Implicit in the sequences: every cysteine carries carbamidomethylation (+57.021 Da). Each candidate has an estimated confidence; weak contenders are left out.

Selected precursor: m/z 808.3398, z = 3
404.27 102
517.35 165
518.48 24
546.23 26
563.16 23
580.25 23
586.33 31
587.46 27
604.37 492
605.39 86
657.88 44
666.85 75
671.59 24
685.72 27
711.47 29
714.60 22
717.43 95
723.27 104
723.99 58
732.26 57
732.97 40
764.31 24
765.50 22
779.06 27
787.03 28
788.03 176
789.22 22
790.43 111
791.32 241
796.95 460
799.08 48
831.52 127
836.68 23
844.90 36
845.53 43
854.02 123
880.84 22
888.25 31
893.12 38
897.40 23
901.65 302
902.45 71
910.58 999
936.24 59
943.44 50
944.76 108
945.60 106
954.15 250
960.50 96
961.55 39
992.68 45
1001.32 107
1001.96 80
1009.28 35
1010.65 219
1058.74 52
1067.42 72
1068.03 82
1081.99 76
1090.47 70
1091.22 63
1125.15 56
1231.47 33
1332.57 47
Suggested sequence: DQYEQDHEDATMENLSLNDR (0.99)
Mods: none
Elemental formula: C97H147N29O42S
Calculated mass: 2421.9979 Da
Mass error: -0.1 ppm
Matched intensity: 70%
Backbone bonds with an ion: 12 of 19
Source protein: Hsp90 co-chaperone Cdc37 (CDC37, P06101)
Protein positions: 469-488
Order taken from the database: D1-Q2, Y3-E4, Q5-A10
Annotation:
404.27 → y3
517.35 → y4
518.48 → y4+i
586.33 → y5-H2O
604.37 → y5
605.39 → y5+i
666.85 → b11^2
717.43 → y6
723.27 → b12-H2O^2
732.26 → b12^2
788.03 → b13-H2O^2
796.95 → b13^2
831.52 → y7
854.02 → b14^2
901.65 → b15-H2O^2
910.58 → b15^2
944.76 → y16^2
954.15 → b16^2
960.50 → y8
961.55 → y8+i
1010.65 → b17^2
1067.42 → b18^2
1090.47 → y18^2
1125.15 → b19^2
1231.47 → b10
1332.57 → b11

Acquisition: Taxon: Saccharomyces cerevisiae. The study looks for older proteins that are asymmetrically kept by budding yeast mother cells during division. Cells were synchronized in G1 with alpha-factor mating pheromone, then grown through one cycle while newly made proteins were labelled with a stable isotope amino acid. Mother and daughter cells were then separated and analysed in three datasets, each split into fractions. Proteolytic enzyme: trypsin. The mass spectrometer used for acquisition was LTQ Orbitrap. Expect fragment mass errors of up to 0.5 m/z.